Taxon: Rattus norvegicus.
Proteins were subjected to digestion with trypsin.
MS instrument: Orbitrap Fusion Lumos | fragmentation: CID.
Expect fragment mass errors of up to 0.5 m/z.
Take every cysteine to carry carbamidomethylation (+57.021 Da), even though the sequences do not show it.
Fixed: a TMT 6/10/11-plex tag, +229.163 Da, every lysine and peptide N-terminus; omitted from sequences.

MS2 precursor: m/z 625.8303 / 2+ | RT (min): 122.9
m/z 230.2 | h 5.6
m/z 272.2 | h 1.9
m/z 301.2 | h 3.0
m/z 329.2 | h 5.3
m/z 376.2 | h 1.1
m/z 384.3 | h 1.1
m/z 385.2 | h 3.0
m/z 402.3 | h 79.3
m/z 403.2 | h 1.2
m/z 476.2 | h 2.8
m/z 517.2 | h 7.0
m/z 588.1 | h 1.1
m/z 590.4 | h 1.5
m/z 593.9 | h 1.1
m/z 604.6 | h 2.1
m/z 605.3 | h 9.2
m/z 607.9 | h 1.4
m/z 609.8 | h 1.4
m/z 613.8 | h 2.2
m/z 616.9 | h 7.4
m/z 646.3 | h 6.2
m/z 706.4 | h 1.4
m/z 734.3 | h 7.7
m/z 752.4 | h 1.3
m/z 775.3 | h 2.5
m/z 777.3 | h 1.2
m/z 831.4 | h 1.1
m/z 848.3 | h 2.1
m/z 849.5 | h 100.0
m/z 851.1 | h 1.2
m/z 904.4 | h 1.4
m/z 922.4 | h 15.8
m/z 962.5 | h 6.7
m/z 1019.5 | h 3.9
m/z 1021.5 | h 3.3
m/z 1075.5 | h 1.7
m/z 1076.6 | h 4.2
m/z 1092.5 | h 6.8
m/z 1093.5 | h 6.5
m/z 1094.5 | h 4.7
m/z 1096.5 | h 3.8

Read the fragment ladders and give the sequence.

Charge 2+ and m/z 625.8303 put the neutral mass of the precursor at 1249.646 Da.

We read the y series from the C-terminus, starting from water plus a proton (19.018):
y? 402.3: +383.3 = a stretch of undetermined residues
y? 517.2: +114.9 = D
y? 646.3: +129.1 = E
y? 775.3: +129.0 = E
y? 922.4: +147.1 = F
Taking the last y ion from MH+ leaves 328.3 = V with the terminal +229.16

The b series goes from the N-terminus, and its starting value is a proton (1.007):
b1 329.2: +328.2 = V with the terminal +229.16
b2 476.2: +147.0 = F
b3 605.3: +129.1 = E
b4 734.3: +129.0 = E
b5 849.5: +115.2 = D
b6 962.5: +113.0 = L/I
b7 1019.5: +57.0 = G
b8 1076.6: +57.1 = G
What is left from the last b ion to MH+ less water: 156.0 = R

We match the spectrum to VFEEDIGGR, calculated mass 1249.651 Da. The mass differences alone cannot distinguish L from I.

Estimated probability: 99%
Marked peaks: a1 (301.2), b1 (329.2), y4-NH3 (385.2), y4 (402.3), y4 M+1 (403.2), b2 (476.2), y5 (517.2), b3 (605.3), precursor-H2O²⁺ (616.9), y6 (646.3), b4 (734.3), y7 (775.3), b5-H2O (831.4), b5 (849.5), y8-H2O (904.4), y8 (922.4), b6 (962.5), b7 (1019.5), b8 (1076.6)